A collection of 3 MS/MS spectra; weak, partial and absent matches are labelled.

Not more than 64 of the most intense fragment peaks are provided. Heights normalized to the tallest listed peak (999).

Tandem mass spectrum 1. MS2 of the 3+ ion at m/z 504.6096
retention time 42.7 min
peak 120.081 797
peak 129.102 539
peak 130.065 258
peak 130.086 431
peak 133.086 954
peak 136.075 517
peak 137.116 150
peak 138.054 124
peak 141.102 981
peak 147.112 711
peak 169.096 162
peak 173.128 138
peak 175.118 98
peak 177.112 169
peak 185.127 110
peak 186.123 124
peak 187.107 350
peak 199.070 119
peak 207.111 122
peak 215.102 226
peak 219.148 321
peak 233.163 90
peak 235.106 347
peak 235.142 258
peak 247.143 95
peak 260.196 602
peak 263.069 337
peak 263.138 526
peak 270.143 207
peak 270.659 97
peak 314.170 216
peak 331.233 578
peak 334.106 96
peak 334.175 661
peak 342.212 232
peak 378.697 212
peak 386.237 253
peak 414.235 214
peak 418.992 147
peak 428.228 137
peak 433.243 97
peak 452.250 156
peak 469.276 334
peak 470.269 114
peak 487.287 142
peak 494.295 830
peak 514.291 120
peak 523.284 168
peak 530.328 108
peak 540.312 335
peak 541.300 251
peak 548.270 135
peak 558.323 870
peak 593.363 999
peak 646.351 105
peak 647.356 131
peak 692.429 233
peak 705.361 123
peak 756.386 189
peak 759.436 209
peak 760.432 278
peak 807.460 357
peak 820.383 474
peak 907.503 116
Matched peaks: 147.112 -> y1, 260.196 -> y2, 331.233 -> y3, 494.295 -> y4, 593.363 -> y5, 692.429 -> y6, 807.460 -> y7, 186.123 -> b1, 386.237 -> b3, 487.287 -> b4, 558.323 -> b5, 705.361 -> b6, 820.383 -> b7, 129.102 -> y1-H2O, 130.086 -> y1-NH3, 270.143 -> b2-NH3, 469.276 -> b4-H2O, 235.142 -> b4-H2O 2+, 540.312 -> b5-H2O, 541.300 -> b5-NH3, 270.659 -> b5-H2O 2+, 756.386 -> b7-CH4SO, 530.328 -> a5, 185.127 -> int AL, 187.107 -> int DV-CO, 207.111 -> int YA-CO, 215.102 -> int DV, 235.106 -> int YA, 263.069 -> int M[+15.9949]D, 263.138 -> int VY, 314.170 -> int DVV, 334.106 -> int AM[+15.9949]D, 334.175 -> int VYA, 433.243 -> int VVYA, 136.075 -> imm(Y)
What it could be:
1) [+57.0215]-KTVTAM[+15.9949]DVVYALK (0.70)
2) K[+57.0215]TVTAM[+15.9949]DVVYALK (0.15)
The peaks do not settle the modification site.

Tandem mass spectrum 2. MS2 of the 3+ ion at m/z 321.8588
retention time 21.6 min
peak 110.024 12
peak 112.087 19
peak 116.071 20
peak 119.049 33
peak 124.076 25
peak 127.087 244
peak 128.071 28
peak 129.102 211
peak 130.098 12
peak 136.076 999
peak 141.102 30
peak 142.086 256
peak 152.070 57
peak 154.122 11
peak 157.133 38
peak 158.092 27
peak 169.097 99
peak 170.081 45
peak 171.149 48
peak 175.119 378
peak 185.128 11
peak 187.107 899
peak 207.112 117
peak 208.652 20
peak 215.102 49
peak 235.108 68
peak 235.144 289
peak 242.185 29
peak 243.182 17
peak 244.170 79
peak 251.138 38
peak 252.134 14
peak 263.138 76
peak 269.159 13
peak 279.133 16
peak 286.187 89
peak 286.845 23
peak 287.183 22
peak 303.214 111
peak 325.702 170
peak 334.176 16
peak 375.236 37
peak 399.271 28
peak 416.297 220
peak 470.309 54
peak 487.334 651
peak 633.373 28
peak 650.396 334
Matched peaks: 175.119 -> y1, 303.214 -> y2, 416.297 -> y3, 208.652 -> y3 2+, 487.334 -> y4, 244.170 -> y4 2+, 650.396 -> y5, 325.702 -> y5 2+, 375.236 -> y6 2+, 215.102 -> b2, 158.092 -> y1-NH3, 286.187 -> y2-NH3, 399.271 -> y3-NH3, 470.309 -> y4-NH3, 633.373 -> y5-NH3, 187.107 -> a2, 157.133 -> int AL-CO, 185.128 -> int AL, 207.112 -> int YA-CO, 235.108 -> int YA, 235.144 -> int VY-CO, 242.185 -> int LK, 263.138 -> int VY, 334.176 -> int VYA, 112.087 -> imm(R-NH3), 136.076 -> imm(Y)
What it could be:
1) DVVYALKR (0.99)
Molecular formula: C44H74N12O12; Share of listed intensity explained: 79%; Peptide ends: one end was not made by the enzyme; Order taken from the database: D1-V2

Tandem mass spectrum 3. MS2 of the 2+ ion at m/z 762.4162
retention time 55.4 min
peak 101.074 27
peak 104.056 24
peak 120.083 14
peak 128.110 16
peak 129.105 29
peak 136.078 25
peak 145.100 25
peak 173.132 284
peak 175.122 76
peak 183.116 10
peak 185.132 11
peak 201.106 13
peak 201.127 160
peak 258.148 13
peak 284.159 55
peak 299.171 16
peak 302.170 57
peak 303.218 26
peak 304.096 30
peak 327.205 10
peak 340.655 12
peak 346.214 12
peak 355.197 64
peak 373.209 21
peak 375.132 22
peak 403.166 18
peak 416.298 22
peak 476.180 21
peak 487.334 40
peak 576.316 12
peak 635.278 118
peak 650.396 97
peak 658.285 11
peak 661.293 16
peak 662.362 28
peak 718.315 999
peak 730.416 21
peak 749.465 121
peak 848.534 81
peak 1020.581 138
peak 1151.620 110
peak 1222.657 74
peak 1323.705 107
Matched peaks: 416.298 -> y3, 487.334 -> y4, 650.396 -> y5, 749.465 -> y6, 848.534 -> y7, 1020.581 -> y8, 1151.620 -> y9, 576.316 -> y9 2+, 1222.657 -> y10, 1323.705 -> y11, 662.362 -> y11 2+, 302.170 -> b3, 373.209 -> b4, 284.159 -> b3-H2O, 355.197 -> b4-H2O, 658.285 -> b6-H2O, 304.096 -> int MD[+57.0215], 375.132 -> int AMD[+57.0215], 403.166 -> int MD[+57.0215]V, 476.180 -> int TAMD[+57.0215]
What it could be:
1) TVTAMD[+57.0215]VVYALKR (0.90)
Molecular formula: C67H114N18O20S; Share of listed intensity explained: 37%; Order taken from the database: T1-V2, L11-R13

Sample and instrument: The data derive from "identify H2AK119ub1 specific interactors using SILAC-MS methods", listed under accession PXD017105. Sample organism: Homo sapiens. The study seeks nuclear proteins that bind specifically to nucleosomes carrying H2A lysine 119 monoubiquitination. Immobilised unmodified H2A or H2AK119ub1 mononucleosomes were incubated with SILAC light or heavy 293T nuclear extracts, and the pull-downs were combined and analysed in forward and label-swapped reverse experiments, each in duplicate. Enzyme: trypsin. Precursors were fragmented using HCD; instrument: Q Exactive.